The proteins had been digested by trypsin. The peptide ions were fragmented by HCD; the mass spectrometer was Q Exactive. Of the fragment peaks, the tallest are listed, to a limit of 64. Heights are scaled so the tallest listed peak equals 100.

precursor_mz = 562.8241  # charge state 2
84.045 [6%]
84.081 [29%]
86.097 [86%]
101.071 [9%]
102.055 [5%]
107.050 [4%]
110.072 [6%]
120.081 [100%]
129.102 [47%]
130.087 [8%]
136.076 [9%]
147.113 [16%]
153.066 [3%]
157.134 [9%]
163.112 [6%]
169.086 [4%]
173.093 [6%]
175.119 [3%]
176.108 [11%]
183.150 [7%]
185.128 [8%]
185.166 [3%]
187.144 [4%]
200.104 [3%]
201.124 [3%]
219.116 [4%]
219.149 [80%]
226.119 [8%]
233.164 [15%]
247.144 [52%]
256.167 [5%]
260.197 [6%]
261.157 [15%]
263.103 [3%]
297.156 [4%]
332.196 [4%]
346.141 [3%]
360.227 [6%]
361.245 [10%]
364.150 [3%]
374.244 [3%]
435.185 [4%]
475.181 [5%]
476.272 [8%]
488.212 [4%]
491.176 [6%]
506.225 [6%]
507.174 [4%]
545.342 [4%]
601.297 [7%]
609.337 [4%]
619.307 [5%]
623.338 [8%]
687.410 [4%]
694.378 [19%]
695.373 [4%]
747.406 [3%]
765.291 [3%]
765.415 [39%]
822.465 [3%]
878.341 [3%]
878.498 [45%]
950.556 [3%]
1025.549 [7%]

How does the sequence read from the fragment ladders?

Converting the precursor at m/z 562.8241 (2+) to neutral mass gives 1123.634 Da.

y ions in order from the C-terminus, measured from water plus a proton (19.018):
y1 147.113: +128.095 = K
y2 260.197: +113.084 = L/I
y3 361.245: +101.048 = T
y4 476.272: +115.027 = D
y5 623.338: +147.066 = F
y6 694.378: +71.040 = A
y7 765.415: +71.037 = A
y8 878.498: +113.083 = L/I
From the end of the y ladder to the whole peptide (MH+): 246.14 = possibly F + V (order not shown)

b series, N-terminal end first, starting from the mass of a proton (1.007):
b2 247.144: +246.137 = possibly F + V (order not shown)
b3 360.227: +113.083 = L/I

Reading, N- to C-terminus: <246.137>LAAFDTLK (unresolved stretches are given as masses). L stands for leucine or isoleucine, which have the same mass.

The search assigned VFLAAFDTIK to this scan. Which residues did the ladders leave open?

The gap of 246.137 is VF, calculated 246.137.
Peptide mass: 1123.628 Da (calculated).

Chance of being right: 99%
Peak identities:
imm(K-NH3) 84.081
imm(L/I) 86.097
imm(F) 120.081
y1-H2O 129.102
y1-NH3 130.087
y1 147.113
int(LA-CO) 157.134
int(LA) 185.128
a2 219.149
b2 247.144
int(LAA) 256.167
y2 260.197
int(FD) 263.103
int(FLA) 332.196
int(FDT-H2O) 346.141
b3 360.227
y3 361.245
int(FDT) 364.150
int(AFDT) 435.185
y4 476.272
y5 623.338
y6 694.378
y7-H2O 747.406
y7 765.415
y8 878.498